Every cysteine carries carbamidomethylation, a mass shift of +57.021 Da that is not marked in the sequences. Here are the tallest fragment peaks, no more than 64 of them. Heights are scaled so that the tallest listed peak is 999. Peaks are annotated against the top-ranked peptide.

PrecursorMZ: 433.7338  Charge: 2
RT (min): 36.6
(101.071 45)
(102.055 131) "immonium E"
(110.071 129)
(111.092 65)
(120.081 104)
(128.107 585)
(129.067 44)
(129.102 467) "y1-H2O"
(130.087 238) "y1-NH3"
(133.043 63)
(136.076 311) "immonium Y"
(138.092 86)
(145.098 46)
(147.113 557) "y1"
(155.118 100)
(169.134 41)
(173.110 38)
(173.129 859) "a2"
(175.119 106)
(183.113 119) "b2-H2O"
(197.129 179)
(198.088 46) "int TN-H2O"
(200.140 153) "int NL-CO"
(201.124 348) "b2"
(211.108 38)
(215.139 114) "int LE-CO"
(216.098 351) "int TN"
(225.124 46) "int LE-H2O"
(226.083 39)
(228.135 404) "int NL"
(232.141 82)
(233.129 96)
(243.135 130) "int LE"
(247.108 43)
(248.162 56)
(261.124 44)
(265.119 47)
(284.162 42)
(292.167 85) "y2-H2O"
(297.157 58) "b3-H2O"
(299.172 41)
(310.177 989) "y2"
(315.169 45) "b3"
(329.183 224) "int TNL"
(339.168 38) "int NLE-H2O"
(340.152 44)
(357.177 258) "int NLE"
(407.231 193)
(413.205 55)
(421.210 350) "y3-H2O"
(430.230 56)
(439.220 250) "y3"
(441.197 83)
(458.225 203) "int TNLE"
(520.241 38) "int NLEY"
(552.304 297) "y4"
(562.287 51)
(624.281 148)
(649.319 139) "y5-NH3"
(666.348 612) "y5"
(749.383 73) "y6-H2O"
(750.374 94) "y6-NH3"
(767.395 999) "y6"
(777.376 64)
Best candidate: VTNLEYK, confident, 99%
Formula: C39H63N9O13; Theoretical neutral mass: 865.4545 Da; Bond coverage: 6 of 6; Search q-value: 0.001

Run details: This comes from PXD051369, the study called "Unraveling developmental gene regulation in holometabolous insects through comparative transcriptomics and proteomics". Sample from Bombyx mori. Conditions of this sample: material: whole animal; time: pupa, day 3 post-pupation; stage: pupa. The proteins were cleaved with trypsin. The mass spectrometer used was Orbitrap Exploris 480, with HCD as the fragmentation method.